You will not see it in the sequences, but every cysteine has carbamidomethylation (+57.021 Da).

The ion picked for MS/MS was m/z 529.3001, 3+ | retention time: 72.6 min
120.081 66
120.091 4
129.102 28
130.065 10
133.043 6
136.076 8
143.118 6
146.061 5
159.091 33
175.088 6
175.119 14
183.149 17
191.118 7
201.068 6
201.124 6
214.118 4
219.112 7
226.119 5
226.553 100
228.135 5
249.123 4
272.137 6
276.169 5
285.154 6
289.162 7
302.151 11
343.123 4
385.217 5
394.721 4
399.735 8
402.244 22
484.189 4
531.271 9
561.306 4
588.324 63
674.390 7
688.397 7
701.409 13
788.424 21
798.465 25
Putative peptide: FKEVGLNPLWLNR
Assignment confidence: 99%
PTMs: none; Chemical formula: C75H116N20O18; Calculated monoisotopic mass: 1584.8776 Da; Precursor error: +0.5 ppm; Explained intensity: 54%; Bonds covered: 9 of 12; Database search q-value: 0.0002; Protein match: Oligopeptide/dipeptide ABC transporter, ATP-binding protein (Ferpe_0406, H9UAK3); Residues: 141-153; Species: Fervidobacterium pennivorans; Observed mass: 1584.878 Da; Stretches of unproven order: F1-K2, E3-G5
Ions assigned: 120.081: imm F, 159.091: imm W, 175.119: y1, 228.135: LN internal, 272.137: y2-NH3, 276.169: b2, 285.154: GLN internal, 289.162: y2, 385.217: y3-NH3, 394.721: b7²⁺, 399.735: y6²⁺, 402.244: y3, 561.306: b5, 588.324: y4, 674.390: b6, 701.409: y5, 788.424: b7, 798.465: y6

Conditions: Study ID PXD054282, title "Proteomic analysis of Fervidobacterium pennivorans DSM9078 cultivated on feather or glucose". The specimen is from Fervidobacterium pennivorans DSM 9078. Experimental condition: strain: DSM 9078; genome: CP003260. Cleaved with trypsin. Instrument = Orbitrap Exploris 480.